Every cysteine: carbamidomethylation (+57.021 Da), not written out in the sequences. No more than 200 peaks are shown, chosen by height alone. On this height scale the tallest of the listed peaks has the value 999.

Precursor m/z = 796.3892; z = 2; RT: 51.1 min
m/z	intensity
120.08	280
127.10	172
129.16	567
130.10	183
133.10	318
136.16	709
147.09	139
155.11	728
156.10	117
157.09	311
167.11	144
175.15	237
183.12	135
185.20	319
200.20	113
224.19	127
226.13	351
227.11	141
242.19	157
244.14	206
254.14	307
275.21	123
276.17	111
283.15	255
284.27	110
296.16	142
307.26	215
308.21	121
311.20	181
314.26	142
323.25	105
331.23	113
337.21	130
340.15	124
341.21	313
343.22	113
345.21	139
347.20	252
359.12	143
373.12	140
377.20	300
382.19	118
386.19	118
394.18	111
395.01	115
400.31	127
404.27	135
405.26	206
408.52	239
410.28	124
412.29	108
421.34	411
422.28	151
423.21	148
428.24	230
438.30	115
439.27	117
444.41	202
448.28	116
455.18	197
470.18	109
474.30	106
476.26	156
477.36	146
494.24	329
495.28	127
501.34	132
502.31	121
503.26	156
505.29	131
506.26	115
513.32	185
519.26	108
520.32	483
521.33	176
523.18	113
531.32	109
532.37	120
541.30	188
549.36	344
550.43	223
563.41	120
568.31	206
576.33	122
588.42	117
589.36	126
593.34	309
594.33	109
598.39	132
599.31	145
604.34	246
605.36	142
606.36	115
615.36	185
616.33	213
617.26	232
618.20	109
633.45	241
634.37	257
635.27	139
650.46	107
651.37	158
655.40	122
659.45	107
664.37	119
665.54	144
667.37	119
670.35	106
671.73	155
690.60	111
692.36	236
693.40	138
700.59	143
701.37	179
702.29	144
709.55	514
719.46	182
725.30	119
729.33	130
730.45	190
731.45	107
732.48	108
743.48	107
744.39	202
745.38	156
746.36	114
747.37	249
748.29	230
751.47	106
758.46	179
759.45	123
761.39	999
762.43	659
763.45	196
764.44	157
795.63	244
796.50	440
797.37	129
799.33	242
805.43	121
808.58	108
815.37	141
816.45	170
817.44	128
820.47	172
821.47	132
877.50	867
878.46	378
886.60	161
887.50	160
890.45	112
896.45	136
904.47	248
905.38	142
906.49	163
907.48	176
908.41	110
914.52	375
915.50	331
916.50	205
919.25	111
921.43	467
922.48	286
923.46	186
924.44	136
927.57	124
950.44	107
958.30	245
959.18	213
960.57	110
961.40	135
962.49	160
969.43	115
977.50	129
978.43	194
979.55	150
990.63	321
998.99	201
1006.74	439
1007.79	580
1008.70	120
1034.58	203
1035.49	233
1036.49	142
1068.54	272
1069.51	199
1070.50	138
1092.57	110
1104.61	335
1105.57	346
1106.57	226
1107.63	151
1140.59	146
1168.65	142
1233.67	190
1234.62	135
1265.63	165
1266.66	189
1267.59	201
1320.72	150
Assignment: SSPSENLGQVVFGDR
Match confidence: confident
Elemental formula: C67H106N20O25
Theoretical neutral mass: 1590.7638 Da
Cleavages seen: 11 of 14
Stretches of unproven order: G13-R15
Fragment annotation:
| m/z | ion |
|---|---|
| 120.08 | imm(F) |
| 147.09 | a2 |
| 157.09 | b2-H2O or y1-H2O |
| 175.15 | y1 or b2 |
| 244.14 | a3 |
| 254.14 | b3-H2O |
| 331.23 | a4 |
| 341.21 | b4-H2O |
| 347.20 | y3 |
| 359.12 | b4 |
| 470.18 | b5-H2O |
| 494.24 | y4 |
| 495.28 | y4 iso1 |
| 593.34 | y5 |
| 594.33 | y5 iso1 |
| 692.36 | y6 |
| 693.40 | y6 iso1 |
| 709.55 | y13^2 |
| 820.47 | y7 |
| 877.50 | y8 |
| 878.46 | y8 iso1 |
| 990.63 | y9 |
| 1104.61 | y10 |
| 1233.67 | y11 |
| 1234.62 | y11 iso1 |
| 1320.72 | y12 |

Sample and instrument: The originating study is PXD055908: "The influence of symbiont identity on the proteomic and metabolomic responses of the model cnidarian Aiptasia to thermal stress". The analysed material came from Exaiptasia diaphana. Conditions of this sample: material: host tissue fraction (symbionts removed). Enzyme used for proteolysis: trypsin. Which instrument and fragmentation? Orbitrap Fusion Lumos and HCD. Low-resolution MS/MS; allow 0.5 m/z on fragment masses.